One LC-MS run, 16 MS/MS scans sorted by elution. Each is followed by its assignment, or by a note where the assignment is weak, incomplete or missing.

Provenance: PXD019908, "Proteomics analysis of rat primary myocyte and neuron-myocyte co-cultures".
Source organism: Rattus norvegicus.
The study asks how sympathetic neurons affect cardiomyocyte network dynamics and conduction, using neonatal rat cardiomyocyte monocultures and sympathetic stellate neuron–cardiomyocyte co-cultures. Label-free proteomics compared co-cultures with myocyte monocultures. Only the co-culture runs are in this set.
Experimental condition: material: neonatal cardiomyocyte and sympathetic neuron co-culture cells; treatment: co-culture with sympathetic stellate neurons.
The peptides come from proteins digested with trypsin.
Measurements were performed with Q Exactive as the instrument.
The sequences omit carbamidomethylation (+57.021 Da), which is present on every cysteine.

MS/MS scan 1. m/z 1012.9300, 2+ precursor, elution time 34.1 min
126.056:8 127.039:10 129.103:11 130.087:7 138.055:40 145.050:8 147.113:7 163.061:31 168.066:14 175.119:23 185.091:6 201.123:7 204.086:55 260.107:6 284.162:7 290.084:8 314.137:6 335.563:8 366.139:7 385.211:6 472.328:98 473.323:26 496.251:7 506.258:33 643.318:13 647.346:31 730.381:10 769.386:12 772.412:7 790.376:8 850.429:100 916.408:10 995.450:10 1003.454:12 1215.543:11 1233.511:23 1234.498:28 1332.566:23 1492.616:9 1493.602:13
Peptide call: LSTTECVDDSGESHGSNTK as its M+1 isotope
Est. probability: 0.99
Mods: only the fixed ones | Bonds covered: 9 of 18 | From protein: Peroxidasin (Pxdn, A0A0G2JWB6) | Residues the ladder does not order: L1-S2, T3-E5, G11-S13, G15-T18
Ion assignments: 506.26 [y5], 1332.57 [y13], 1233.51 [y12], 643.32 [y6], 1003.45 [y10], 129.10 [y1-18], 916.41 [y9], 1492.62 [y14], 130.09 [y1-17], 147.11 [y1], 201.12 [b2], 284.16 [b3-18], 385.21 [b4-18]

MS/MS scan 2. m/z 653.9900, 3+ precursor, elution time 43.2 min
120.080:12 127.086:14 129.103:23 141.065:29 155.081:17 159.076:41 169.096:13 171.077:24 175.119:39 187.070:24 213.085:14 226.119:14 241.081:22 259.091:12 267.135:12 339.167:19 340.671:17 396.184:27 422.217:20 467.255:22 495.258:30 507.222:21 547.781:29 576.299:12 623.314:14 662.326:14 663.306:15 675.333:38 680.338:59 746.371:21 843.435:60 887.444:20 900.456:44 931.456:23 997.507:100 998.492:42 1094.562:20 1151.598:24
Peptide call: GEP(ox)GPAGVQGPPGPAGEEGKR
Est. probability: 0.35
Ion assignments: 997.51 [y10], 843.44 [y8], 900.46 [y9], 159.08 [a2], 175.12 [y1], 675.33 [y6], 495.26 [int. P(ox)GPAGV], 547.78 [y11^2], 396.18 [int. P(ox)GPAG], 187.07 [b2], 1151.60 [y12], 171.08 [int. P(ox)G], 241.08 [int. EE-18], 507.22 [b6-18], 746.37 [y7], 887.44 [y19^2], 422.22 [y8^2], 1094.56 [y11], 339.17 [int. P(ox)GPA], 155.08 [int. GP], 663.31 [b8-18], 226.12 [int. GPA], 127.09 [int. GP-28], 169.10 [int. PA], 576.30 [y12^2], 259.09 [int. EE]

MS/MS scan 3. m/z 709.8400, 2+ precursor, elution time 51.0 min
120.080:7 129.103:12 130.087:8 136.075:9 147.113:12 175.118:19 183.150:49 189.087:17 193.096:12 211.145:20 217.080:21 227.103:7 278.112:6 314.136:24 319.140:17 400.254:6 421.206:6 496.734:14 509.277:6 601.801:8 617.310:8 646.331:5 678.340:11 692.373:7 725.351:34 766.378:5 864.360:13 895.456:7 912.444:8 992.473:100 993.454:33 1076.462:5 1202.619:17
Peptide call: SEPIPETNEGPVK + a sodium ion in place of a proton (+21.982 Da) (site open)
Est. probability: 0.90
From protein: Protein disulfide-isomerase A3 (Pdia3, P11598)
Ion assignments: 992.47 [y9], 183.15 [int. PI-28], 314.14 [b3], 217.08 [b2], 211.15 [int. PI], 189.09 [a2], 1202.62 [y11], 496.73 [y9^2], 129.10 [y1-18], 147.11 [y1], 130.09 [y1-17], 601.80 [y11^2], 227.10 [int. EP], 400.25 [y4], 1076.46 [b10], 766.38 [y7]

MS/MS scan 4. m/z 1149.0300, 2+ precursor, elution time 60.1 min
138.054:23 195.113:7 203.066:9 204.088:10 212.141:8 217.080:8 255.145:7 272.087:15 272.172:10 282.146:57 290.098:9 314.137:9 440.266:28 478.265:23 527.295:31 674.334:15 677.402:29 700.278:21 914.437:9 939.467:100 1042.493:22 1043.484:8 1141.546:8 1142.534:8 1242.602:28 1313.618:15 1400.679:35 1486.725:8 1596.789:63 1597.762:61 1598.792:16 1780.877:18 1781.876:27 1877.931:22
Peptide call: SDSEPPSPVSATVQEEESPAPR as its M+1 isotope
Est. probability: 0.99
Mods: none | Bonds covered: 14 of 21 | From protein: Junctophilin-2 (Jph2, Q2PS20) | Residues the ladder does not order: S1-D2, P6-S7, P8-V9, P19-A20, P21-R22
Ion assignments: 939.47 [y18^2], 1596.79 [y15], 282.15 [int. PPS], 1400.68 [y13], 527.30 [y5], 440.27 [y4], 1242.60 [y11], 1781.88 [y17 13C], 478.27 [int. PPSPV], 1877.93 [y18], 1042.49 [y9], 700.28 [b7], 1780.88 [y17], 1313.62 [y12], 272.09 [b3-18], 272.17 [y2], 914.44 [y8], 290.10 [b3], 203.07 [b2], 314.14 [int. SEP], 1141.55 [y10], 217.08 [int. SE], 195.11 [int. PP], 255.15 [y2-17]

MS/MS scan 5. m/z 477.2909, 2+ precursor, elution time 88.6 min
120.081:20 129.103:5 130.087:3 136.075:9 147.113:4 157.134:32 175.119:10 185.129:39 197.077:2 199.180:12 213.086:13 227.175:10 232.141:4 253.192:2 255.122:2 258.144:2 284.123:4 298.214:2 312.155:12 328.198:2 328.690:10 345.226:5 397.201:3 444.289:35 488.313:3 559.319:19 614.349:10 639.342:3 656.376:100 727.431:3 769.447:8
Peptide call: ALIPDVLGR
Est. probability: 0.99
Mods: none | Bonds covered: 7 of 8 | From protein: T-complex protein 1 subunit eta (Cct7, A0A8I6AR12) | Cleavage: one end was not made by the enzyme | Residues the ladder does not order: A1-L2
Ion assignments: 656.38 [y6], 185.13 [b2], 444.29 [y4], 157.13 [a2], 559.32 [y5], 213.09 [int. PD], 199.18 [int. LI-28], 312.16 [int. PDV], 328.69 [y6^2], 175.12 [y1], 227.18 [int. LI], 769.45 [y7], 345.23 [y3], 232.14 [y2], 639.34 [y6-17], 298.21 [b3], 328.20 [y3-17]

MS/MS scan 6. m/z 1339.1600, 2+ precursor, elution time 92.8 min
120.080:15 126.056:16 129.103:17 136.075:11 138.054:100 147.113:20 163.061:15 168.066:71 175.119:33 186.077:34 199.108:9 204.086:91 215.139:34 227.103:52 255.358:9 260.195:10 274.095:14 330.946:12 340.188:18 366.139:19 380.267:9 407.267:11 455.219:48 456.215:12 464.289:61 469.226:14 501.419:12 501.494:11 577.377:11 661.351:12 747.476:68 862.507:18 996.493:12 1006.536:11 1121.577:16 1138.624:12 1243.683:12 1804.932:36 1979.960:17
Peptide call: IEPELDGSSAVTSHDSSTN(deam)GLIGFIK as its M+2 isotope
Est. probability: 0.90
Mods: deamidation on N19 | Bonds covered: 9 of 25 | From protein: Glucose-6-phosphate isomerase (Gpi, Q6P6V0) | Residues the ladder does not order: I1-P3, L5-T18, G20-L21
Ion assignments: 747.48 [y7], 464.29 [y4], 455.22 [int. PELD], 215.14 [a2], 147.11 [y1], 862.51 [y8], 340.19 [b3], 129.10 [y1-18], 120.08 [Imm-F], 469.23 [b4], 577.38 [y5], 407.27 [y3], 260.20 [y2]

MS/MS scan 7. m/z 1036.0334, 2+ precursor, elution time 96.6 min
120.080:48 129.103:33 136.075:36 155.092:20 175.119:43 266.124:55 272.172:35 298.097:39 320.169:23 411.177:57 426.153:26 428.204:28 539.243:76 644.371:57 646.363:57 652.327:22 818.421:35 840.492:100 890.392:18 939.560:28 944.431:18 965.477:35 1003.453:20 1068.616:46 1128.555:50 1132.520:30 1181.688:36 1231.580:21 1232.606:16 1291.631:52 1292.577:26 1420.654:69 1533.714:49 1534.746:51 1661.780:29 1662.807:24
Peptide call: ASFFGENHLEVPVPSALTR
Est. probability: 0.90
Mods: none | Bonds covered: 6 of 18 | From protein: Chondroitin sulfate proteoglycan 4 (Cspg4, Q00657) | Cleavage: one end was not made by the enzyme | Residues the ladder does not order: A1-H8, P12-V13, P14-T18
Ion assignments: 840.49 [y8], 644.37 [y6], 120.08 [Imm-F], 1068.62 [y10], 175.12 [y1], 1181.69 [y11], 1132.52 [b10], 939.56 [y9], 1231.58 [b11], 1003.45 [b9], 890.39 [b8]

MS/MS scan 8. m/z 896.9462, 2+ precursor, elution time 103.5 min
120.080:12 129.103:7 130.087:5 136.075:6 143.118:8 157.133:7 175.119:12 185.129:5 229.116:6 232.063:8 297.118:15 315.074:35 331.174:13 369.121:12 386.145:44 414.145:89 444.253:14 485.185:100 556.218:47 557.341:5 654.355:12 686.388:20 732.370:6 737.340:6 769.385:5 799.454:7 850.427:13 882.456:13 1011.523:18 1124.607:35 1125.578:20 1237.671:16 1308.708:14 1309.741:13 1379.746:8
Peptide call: CGN(-nh3)VAAILELDEHLQK
Est. probability: 0.75
Ion assignments: 485.19 [b5], 414.15 [b4], 556.22 [b6], 315.07 [b3], 1124.61 [y9], 1011.52 [y8], 1237.67 [y10], 1308.71 [y11], 882.46 [y7], 654.36 [y5], 1379.75 [y12], 157.13 [int. AI-28], 129.10 [y1-18], 229.12 [int. LD], 769.39 [y6], 130.09 [y1-17], 185.13 [int. AI]

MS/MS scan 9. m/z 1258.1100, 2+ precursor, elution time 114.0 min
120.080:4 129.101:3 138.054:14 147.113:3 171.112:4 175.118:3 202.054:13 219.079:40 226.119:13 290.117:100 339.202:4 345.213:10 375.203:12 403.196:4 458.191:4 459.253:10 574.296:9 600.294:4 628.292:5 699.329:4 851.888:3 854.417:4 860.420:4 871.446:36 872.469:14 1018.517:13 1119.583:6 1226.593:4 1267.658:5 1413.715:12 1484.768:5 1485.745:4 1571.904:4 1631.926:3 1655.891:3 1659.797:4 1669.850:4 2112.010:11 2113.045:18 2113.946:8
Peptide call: AM(ox)ALPSSGEGLAFFTFPSIDNPTK as its M+1 isotope
Est. probability: 0.90
Mods: oxidation on M2 | Bonds covered: 11 of 23 | From protein: Heme oxygenase 1 (Hmox1, P06762) | Residues the ladder does not order: A1-M2, P5-L11, P17-D20, P22-T23
Ion assignments: 290.12 [b3], 219.08 [b2], 871.45 [y8], 1018.52 [y9], 226.12 [b3-64], 375.20 [a4], 1413.72 [y12], 2112.01 [y20], 345.21 [y3], 459.25 [y4], 1119.58 [y10], 1484.77 [y13], 120.08 [Imm-F], 458.19 [int. PSSGE], 403.20 [b4], 854.42 [y8-17], 339.20 [b4-64], 171.11 [int. GL], 147.11 [y1], 129.10 [y1-18]

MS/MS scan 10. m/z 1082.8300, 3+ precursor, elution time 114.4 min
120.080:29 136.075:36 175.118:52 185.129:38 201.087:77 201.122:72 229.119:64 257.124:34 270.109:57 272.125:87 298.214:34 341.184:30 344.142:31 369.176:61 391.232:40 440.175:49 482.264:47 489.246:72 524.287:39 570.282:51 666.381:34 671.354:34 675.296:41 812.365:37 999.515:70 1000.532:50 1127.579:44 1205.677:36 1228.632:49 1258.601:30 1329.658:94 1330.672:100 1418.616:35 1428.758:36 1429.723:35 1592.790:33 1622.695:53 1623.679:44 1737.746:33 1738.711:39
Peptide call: AEAANLCPGDVILAIDGFGTESMTHADAQDR as its M+1 isotope
Est. probability: 0.85
Mods: only the fixed ones | Bonds covered: 11 of 30 | From protein: PDZ and LIM domain protein 3 (Pdlim3, Q66HS7) | Residues the ladder does not order: A1-E2, A4-L6, P8-I15, G17-F18, G19-T24, A26-D27, A28-D30
Ion assignments: 272.13 [b3], 201.09 [b2], 489.25 [y4], 369.18 [int. PGDV], 270.11 [int. PGD], 1622.70 [y15], 175.12 [y1], 570.28 [b6], 440.18 [b5-17], 482.26 [int. PGDVI], 675.30 [y6], 812.37 [y7], 1418.62 [y13], 257.12 [int. AAN], 298.21 [int. ILA], 1737.75 [y16], 1258.60 [y24^2], 120.08 [Imm-F]

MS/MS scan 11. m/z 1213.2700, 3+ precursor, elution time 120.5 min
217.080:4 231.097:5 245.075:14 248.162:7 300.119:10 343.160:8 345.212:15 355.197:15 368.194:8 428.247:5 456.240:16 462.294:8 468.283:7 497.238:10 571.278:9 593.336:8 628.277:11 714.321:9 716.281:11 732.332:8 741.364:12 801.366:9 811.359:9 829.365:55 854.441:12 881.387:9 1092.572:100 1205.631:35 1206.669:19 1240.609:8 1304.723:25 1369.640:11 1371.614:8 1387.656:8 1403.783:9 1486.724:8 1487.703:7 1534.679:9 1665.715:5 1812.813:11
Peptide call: DEEPSTGIPAAQEM(ox)LLSSETEVVLPSDSIMTLTK as its M+3 isotope
Est. probability: 0.70
Other contenders: DEEPSTGIP(ox)AAQEMLLSSETEVVLPSDSIMTLTK as its M+3 isotope 0.15
The site of the modification is ambiguous.
From protein: Microtubule-associated protein 4 (Map4, Q5M7W5)
Ion assignments for the first candidate: 1092.57 [y10], 829.37 [b8], 1205.63 [y11], 1304.72 [y12], 245.08 [b2], 716.28 [b7], 497.24 [int. PAAQE], 300.12 [int. PSD], 801.37 [a8], 811.36 [b8-18], 1403.78 [y13], 593.34 [y5], 462.29 [y4], 368.19 [int. PAAQ], 248.16 [y2], 231.10 [int. ET], 217.08 [a2]

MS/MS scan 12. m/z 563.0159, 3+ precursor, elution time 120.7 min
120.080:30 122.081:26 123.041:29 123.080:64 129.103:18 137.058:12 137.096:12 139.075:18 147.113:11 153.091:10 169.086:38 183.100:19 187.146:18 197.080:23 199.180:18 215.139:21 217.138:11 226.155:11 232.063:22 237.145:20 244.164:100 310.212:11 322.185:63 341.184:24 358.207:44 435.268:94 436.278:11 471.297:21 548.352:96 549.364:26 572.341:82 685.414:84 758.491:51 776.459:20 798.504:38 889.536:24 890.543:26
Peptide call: ALHIIPLMLLTINPK
Est. probability: 0.99
Mods: none | Bonds covered: 11 of 14 | Cleavage: one end was not made by the enzyme | Residues the ladder does not order: A1-H3, P6-L7
Ion assignments: 244.16 [y2], 548.35 [b5], 435.27 [b4], 685.41 [y6], 572.34 [y5], 322.19 [b3], 758.49 [b7], 358.21 [y3], 798.50 [y7], 890.54 [b8 13C], 889.54 [b8], 341.18 [y3-17], 215.14 [int. LT], 471.30 [y4], 129.10 [y1-18], 226.16 [y2-18], 147.11 [y1]

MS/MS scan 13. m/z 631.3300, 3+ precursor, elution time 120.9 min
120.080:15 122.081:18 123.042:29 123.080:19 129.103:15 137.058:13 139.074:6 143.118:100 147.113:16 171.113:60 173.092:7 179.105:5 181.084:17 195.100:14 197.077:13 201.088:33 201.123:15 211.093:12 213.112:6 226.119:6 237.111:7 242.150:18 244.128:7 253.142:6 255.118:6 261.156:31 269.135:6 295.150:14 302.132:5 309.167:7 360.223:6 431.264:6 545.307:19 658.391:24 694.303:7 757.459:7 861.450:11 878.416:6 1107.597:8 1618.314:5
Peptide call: GLAEVSDIAEQVLNAVNK plus a sodium ion in place of a proton (+21.982 Da), site not determined
Est. probability: 0.90
From protein: Retinoid-inducible serine carboxypeptidase (Scpep1, Q920A6)
Ion assignments: 143.12 [a2], 171.11 [b2], 201.09 [int. AE], 261.16 [y2], 658.39 [y6], 545.31 [y5], 242.15 [b3], 147.11 [y1], 129.10 [y1-18], 861.45 [y16^2], 757.46 [y7], 173.09 [int. AE-28], 244.13 [y2-17], 694.30 [b7], 431.26 [y4], 360.22 [y3], 878.42 [b9]

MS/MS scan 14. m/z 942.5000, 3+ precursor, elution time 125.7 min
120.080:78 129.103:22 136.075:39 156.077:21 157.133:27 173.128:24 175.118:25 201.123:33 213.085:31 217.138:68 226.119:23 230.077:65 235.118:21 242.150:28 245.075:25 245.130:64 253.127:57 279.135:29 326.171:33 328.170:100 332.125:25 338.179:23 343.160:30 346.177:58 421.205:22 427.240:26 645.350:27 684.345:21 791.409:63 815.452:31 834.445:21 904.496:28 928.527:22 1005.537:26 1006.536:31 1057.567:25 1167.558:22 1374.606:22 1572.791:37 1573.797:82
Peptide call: MLTVLGAQPDLLSAEDLELAVGHLYR as its M+1 isotope
Est. probability: 0.85
Mods: none | Bonds covered: 9 of 25 | Residues the ladder does not order: M1-L2, V4-L12, S13-L17, A20-V21, G22-L24
Ion assignments: 328.17 [b3-18], 1573.80 [y14 13C], 217.14 [a2], 245.13 [b2], 346.18 [b3], 136.08 [Imm-Y], 1572.79 [y14], 326.17 [int. PDL], 815.45 [y7], 242.15 [int. LGA], 645.35 [y5], 427.24 [b4-18], 175.12 [y1], 1057.57 [y9], 338.18 [y2], 928.53 [y8], 834.45 [y15-18^2]

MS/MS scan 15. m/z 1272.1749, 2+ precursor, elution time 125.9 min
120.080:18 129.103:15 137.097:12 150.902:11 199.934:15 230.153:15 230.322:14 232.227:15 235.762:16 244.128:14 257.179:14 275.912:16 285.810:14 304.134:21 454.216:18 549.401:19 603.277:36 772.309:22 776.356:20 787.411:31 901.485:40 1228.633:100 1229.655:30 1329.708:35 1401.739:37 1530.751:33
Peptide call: M(ox)GVEAVLALLEATPETPACVVSLR as its M+1 isotope
Est. probability: 0.90
Mods: oxidation on M1 | Bonds covered: 6 of 23 | From protein: ATP-dependent 6-phosphofructokinase, platelet type (Pfkp, P47860) | Residues the ladder does not order: M1-V3, E4-V6, L7-A8, L9-A12, P14-T16, P17-R24
Ion assignments: 1228.63 [y11], 901.49 [y8], 603.28 [b6], 1329.71 [y12], 787.41 [b8], 304.13 [b3]

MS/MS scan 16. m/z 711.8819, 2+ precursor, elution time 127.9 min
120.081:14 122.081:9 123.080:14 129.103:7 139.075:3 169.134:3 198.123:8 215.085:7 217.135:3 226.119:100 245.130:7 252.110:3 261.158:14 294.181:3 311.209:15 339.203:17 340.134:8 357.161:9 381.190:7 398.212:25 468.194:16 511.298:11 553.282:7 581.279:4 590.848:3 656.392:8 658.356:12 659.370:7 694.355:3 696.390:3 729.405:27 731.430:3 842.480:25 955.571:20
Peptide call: CVPQ(-nh3)IIAFLHNK
Est. probability: 0.60
Ion assignments: 729.41 [y6], 398.21 [y3], 842.48 [y7], 955.57 [y8], 468.19 [b4], 261.16 [y2], 120.08 [Imm-F], 658.36 [y5], 511.30 [y4], 357.16 [b3], 553.28 [a5], 129.10 [y1-18], 381.19 [y3-17], 581.28 [b5], 694.36 [b6], 252.11 [int. HN]